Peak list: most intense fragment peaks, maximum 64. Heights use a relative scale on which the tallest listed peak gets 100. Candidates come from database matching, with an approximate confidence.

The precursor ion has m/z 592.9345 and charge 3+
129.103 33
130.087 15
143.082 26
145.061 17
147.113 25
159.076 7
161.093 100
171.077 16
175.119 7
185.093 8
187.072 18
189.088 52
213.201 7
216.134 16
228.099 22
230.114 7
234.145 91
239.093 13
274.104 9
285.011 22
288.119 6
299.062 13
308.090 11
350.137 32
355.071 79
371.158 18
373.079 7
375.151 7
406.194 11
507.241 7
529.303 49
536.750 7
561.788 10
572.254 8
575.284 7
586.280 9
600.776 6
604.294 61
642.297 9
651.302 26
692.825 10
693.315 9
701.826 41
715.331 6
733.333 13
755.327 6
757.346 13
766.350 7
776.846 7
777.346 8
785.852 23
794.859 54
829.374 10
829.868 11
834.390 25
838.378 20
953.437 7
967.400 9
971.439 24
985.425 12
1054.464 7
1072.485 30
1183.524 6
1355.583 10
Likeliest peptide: TSGETTQTHTEPTGDSK (confidence 99%)
Mods: none
Monoisotopic mass: 1775.7810 Da
Precursor mass error: +0.4 ppm
Explained intensity: 72%
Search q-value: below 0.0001
Protein match: Proliferation marker protein Ki-67 (MKI67, P46013)
Residues: 2504-2520
Organism: Homo sapiens
Precursor neutral mass: 1775.782 Da
Ions assigned: 129.10 (y1-H2O) | 130.09 (y1-NH3) | 145.06 (SG internal) | 147.11 (y1) | 159.08 (TG internal) | 161.09 (a2) | 171.08 (b2-H2O) | 187.07 (GE internal) | 189.09 (b2) | 216.13 (y2-H2O) | 228.10 (b3-H2O) | 230.11 (TQ internal) | 234.15 (y2) | 274.10 (SGE internal) | 288.12 (GET internal) | 371.16 (PTGD internal) | 375.15 (b4) | 406.19 (y4) | 507.24 (y5) | 536.75 (y10(2+)) | 586.28 (y6-H2O) | 600.78 (y11(2+)) | 604.29 (y6) | 642.30 (y12-H2O(2+)) | 651.30 (y12(2+)) | 692.83 (y13-H2O(2+)) | 693.32 (y13-NH3(2+)) | 701.83 (y13(2+)) | 715.33 (y7-H2O) | 733.33 (y7) | 757.35 (y14-H2O(2+)) | 766.35 (y14(2+)) | 785.85 (y15-H2O(2+)) | 794.86 (y15(2+)) | 829.37 (y16-H2O(2+)) | 829.87 (y16-NH3(2+)) | 834.39 (y8) | 838.38 (y16(2+)) | 953.44 (y9-H2O) | 971.44 (y9) | 1072.49 (y10) | 1183.52 (y11-NH3)

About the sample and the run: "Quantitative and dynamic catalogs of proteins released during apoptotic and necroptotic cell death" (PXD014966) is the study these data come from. Organism of origin: Homo sapiens. Sample conditions: treatment: vehicle (DMSO); time: 7 h; method: label-free. Protein cleavage by trypsin. Note that fragmentation was by HCD.